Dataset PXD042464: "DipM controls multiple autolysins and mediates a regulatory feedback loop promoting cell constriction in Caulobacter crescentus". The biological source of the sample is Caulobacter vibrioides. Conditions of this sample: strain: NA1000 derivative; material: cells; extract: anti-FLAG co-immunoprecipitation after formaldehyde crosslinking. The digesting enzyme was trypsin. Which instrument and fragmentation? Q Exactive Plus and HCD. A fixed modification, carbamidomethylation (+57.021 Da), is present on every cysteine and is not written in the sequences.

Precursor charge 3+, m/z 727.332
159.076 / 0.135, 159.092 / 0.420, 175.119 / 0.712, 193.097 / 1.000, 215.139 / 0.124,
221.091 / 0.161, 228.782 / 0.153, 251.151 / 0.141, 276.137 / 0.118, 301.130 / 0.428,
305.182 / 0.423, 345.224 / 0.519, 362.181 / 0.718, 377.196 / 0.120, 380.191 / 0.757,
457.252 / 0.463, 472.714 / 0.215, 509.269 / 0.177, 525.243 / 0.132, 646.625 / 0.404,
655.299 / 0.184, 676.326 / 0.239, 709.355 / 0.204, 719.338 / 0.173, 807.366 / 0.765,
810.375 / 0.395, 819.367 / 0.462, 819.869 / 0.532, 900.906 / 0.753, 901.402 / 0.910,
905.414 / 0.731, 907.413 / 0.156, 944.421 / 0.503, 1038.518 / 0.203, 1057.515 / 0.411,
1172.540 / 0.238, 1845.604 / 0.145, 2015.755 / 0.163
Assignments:
mz,ion
175.119,y1+ +R
345.224,y3+ +AV
676.326,y6+ +ESD
807.366,y7+ +M
944.421,y8+ +H
472.714,y8++
1057.515,y9+ +L
1172.540,y10+ +D
655.299,y11++ +H
719.338,y13++ +GA
819.367,y15++ +AE
900.906,y16++ +Y
646.625,y17+++ +H
380.191,b3+ +EIH
810.375,y15-H2O++
362.181,b3-H2O+
525.243,b4-H2O+
215.139,a2+
251.151,internal IH
301.130,internal HY
819.869,y15++ isotope
901.402,y16++ isotope
Best candidate: EIHYAEGAHDLHMESDAVR (99%)
Modifications: none
Calculated mass: 2178.9753 Da
Intensity explained: 67%
Bond coverage: 12 of 18
Source protein: Lysophospholipase L2 (CCNA_01808, A0A0H3C897)
Protein positions: 311-329
Neutral mass: 2178.974 Da
Residues whose order the peaks leave open: E1-I2, A5-E6, G7-A8, E14-D16, A17-V18